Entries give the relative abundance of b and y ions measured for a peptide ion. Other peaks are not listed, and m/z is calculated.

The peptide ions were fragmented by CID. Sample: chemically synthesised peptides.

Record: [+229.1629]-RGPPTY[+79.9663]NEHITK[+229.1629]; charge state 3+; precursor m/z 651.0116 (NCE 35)
319.203 10 b4++
364.237 60 y4++
369.727 20 b5++
376.276 170 y1
386.271 80 b1
428.758 40 y5++
443.293 70 b2
477.323 579 y2
485.780 20 y6++
491.241 40 b6++
540.346 30 b3
548.263 130 b7++
590.407 340 y3
607.294 120 y7++
612.784 999 b8++
637.398 100 b4
657.818 20 y8++
681.314 539 b9++
706.345 40 y9++
727.466 120 y4
738.446 280 b5
754.871 150 y10++
783.382 140 y11++
788.380 20 b11++
856.509 40 y5
970.552 20 y6
981.476 10 b6
1095.519 20 b7
1224.561 40 b8

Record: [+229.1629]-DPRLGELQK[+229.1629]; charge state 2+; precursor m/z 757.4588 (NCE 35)
345.197 50 b1
585.364 999 y8++
617.418 20 y3
916.567 10 y6
1169.720 80 y8

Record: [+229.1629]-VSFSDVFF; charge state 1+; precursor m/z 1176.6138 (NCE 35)
329.239 10 b1
416.271 50 b2
563.339 70 b3
650.371 70 b4
765.398 999 b5
864.466 460 b6
1011.535 240 b7

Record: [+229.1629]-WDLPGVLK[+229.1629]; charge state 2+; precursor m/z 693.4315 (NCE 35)
376.276 160 y1
416.250 90 b1
489.360 150 y2
531.276 999 b2
588.428 40 y3
644.361 470 b3
645.450 270 y4
741.413 30 b4
742.502 809 y5
798.435 30 b5
855.586 500 y6
897.503 100 b6
970.613 150 y7
1010.587 90 b7

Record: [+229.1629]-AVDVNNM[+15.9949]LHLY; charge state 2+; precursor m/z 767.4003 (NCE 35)
301.207 12 b1
400.276 24 b2
432.224 83 y3
515.303 202 b3
545.308 24 y4
614.371 24 b4
620.321 999 b9++
676.863 571 b10++
728.414 36 b5
806.387 12 y6
842.457 48 b6
920.429 12 y7
989.492 95 b7
1019.498 95 y8
1102.576 309 b8
1134.525 12 y9
1233.593 12 y10

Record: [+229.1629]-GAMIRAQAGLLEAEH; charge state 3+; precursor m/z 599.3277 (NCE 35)
356.156 20 y3
543.308 40 b9++
656.392 80 b11++
720.913 340 b12++
756.432 280 b13++
820.953 999 b14++

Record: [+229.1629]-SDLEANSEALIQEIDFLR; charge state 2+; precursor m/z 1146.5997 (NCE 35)
432.229 999 b2
435.271 769 y3
545.313 310 b3
550.298 170 y4
573.830 20 y9++
663.382 320 y5
673.869 50 y11++
674.356 799 b4
717.385 60 y12++
745.393 400 b5
774.407 40 y13++
792.425 200 y6
859.436 340 b6
874.447 20 y15++
920.484 539 y7
930.989 30 y16++
946.468 240 b7
988.502 10 y17++
1033.568 330 y8
1075.510 599 b8
1217.689 360 y10
1259.632 559 b10
1346.731 150 y11
1372.716 420 b11
1433.763 150 y12
1500.774 120 b12
1547.806 280 y13
1618.844 430 y14
1629.817 180 b13
1742.901 100 b14
1747.886 130 y15
1857.928 290 b15
1860.970 440 y16
1975.997 50 y17

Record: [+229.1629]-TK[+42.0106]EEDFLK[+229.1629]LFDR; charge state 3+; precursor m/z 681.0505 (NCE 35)
331.218 20 b1
437.214 20 y3
501.323 30 b2
511.256 20 b6++
550.298 30 y4
584.358 999 y7++
630.366 80 b3
641.871 50 y8++
706.393 80 y9++
746.427 210 b8++
759.409 60 b4
770.914 10 y10++
802.969 80 b9++
855.967 100 y11++
874.436 460 b5
876.503 90 b10++
907.556 40 y5
934.016 460 b11++
1021.504 30 b6
1134.588 20 b7
1167.709 10 y7
1710.926 10 y11

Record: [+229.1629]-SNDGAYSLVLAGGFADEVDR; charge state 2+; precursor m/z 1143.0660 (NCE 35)
389.214 50 y3
431.245 70 b2
518.257 420 y4
546.272 999 b3
603.294 120 b4
633.284 60 y5
674.331 230 b5
704.321 60 y6
837.394 280 b6
841.923 10 y16++
851.389 70 y7
908.411 130 y8
924.426 280 b7
965.432 500 y9
1036.469 500 y10
1037.510 729 b8
1149.553 250 y11
1248.622 370 y12
1249.663 599 b10
1320.700 310 b11
1361.706 180 y13
1377.721 70 b12
1434.743 40 b13
1448.738 310 y14
1581.811 50 b14
1611.801 180 y15
1652.848 40 b15
1682.838 30 y16
1739.860 929 y17
1767.875 260 b16
1854.887 40 y18
1896.918 40 b17
1968.930 40 y19
1995.986 10 b18

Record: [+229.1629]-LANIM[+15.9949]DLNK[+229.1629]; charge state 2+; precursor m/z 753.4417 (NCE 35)
343.254 190 b1
376.276 130 y1
414.291 150 b2
489.778 20 y6++
490.319 140 y2
528.334 210 b3
603.403 999 y3
641.418 250 b4
788.454 60 b5
865.465 130 y5
903.481 529 b6
978.549 60 y6
1016.565 80 b7
1092.592 120 y7
1130.608 70 b8
1163.629 180 y8

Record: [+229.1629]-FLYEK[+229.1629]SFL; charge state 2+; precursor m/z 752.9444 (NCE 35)
377.239 450 b1
490.323 440 b2
570.347 589 b5++
613.863 749 b6++
653.386 260 b3
687.397 999 b7++
723.460 619 y4
782.429 390 b4
852.503 320 y5
1015.566 819 y6
1128.650 719 y7
1139.687 30 b5

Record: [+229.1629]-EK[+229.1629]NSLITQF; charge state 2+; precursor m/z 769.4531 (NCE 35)
294.145 20 y2
359.213 40 b1
395.193 40 y3
459.276 110 b4++
508.277 20 y4
515.818 410 b5++
572.361 809 b6++
621.361 20 y5
622.884 440 b7++
686.914 999 b8++
708.393 20 y6
716.471 30 b2
830.514 30 b3
917.546 30 b4
1030.630 120 b5
1143.714 290 b6
1179.693 30 y8
1244.761 90 b7